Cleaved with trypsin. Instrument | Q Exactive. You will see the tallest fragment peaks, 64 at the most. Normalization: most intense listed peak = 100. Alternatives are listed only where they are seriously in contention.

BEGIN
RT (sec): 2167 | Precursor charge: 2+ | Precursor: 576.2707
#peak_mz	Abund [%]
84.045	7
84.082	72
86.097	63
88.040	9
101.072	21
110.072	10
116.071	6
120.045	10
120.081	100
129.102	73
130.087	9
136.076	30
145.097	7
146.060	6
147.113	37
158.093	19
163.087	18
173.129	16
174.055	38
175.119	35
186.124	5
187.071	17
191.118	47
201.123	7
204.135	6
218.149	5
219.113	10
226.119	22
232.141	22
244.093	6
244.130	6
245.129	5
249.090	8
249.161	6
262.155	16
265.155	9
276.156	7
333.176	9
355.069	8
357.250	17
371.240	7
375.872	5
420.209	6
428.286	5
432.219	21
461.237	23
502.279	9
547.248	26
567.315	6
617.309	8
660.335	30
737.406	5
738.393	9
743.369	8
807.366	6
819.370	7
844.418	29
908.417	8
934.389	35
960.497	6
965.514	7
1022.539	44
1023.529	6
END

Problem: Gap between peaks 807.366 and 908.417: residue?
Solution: Gap of 101.051 observed, consistent with residue mass 101.048 for threonine (T).

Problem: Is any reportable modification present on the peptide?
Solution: Yes. Modification entry: oxidation on M5.

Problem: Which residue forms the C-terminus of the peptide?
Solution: Residue: arginine (R).

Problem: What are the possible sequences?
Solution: GSVTM(ox)LDAEGR, probability 99%

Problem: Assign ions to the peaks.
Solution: 84.045 [E-H2O immonium], 86.097 [L/I immonium], 88.040 [D immonium], 158.093 [y1-NH3], 175.119 [y1], 226.119 [b3-H2O], 232.141 [y2], 244.130 [b3], 432.219 [y4], 547.248 [y5], 660.335 [y6], 743.369 [y7-CH4SO], 807.366 [y7], 844.418 [y8-CH4SO], 908.417 [y8]